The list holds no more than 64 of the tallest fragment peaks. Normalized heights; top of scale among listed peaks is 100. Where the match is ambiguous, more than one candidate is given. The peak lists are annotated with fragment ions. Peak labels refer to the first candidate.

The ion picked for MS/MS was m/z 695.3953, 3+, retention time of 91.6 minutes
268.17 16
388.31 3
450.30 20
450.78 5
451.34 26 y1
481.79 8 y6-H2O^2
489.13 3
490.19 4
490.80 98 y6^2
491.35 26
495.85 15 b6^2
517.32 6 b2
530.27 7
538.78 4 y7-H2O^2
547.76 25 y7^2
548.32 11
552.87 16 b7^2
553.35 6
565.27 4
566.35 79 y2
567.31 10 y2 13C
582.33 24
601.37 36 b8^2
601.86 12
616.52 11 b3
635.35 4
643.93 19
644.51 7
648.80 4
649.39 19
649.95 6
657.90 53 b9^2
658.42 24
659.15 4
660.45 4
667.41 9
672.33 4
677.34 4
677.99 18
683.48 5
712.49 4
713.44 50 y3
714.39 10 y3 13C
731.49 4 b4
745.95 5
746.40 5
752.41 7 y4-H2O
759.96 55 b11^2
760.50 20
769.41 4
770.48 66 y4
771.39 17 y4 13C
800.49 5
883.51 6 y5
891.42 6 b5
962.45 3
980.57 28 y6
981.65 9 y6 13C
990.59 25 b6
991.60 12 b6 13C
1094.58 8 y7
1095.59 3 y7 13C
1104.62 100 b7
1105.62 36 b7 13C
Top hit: [TMTpro]-LVVDC[Carbamidomethyl]VNPLGFDK[TMTpro], 99%
PTMs: a TMTpro tag on the N-terminus, carbamidomethylation on C5 and a TMTpro tag on K13; Chemical formula: C82[13C]14H156N18[15N]4O26S; Calculated monoisotopic mass: 2083.1633 Da; Error: +0.4 ppm; Matched intensity: 72%; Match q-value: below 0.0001

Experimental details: Organism: Streptomyces formicae. The sample: material: whole-cell biomass; medium: SFM agar; time: 5 days growth. Peptides were produced with trypsin as the protease. Instrument used: Orbitrap Eclipse. Fragmentation used: CID. MS2 resolution: low (0.5 m/z tolerance).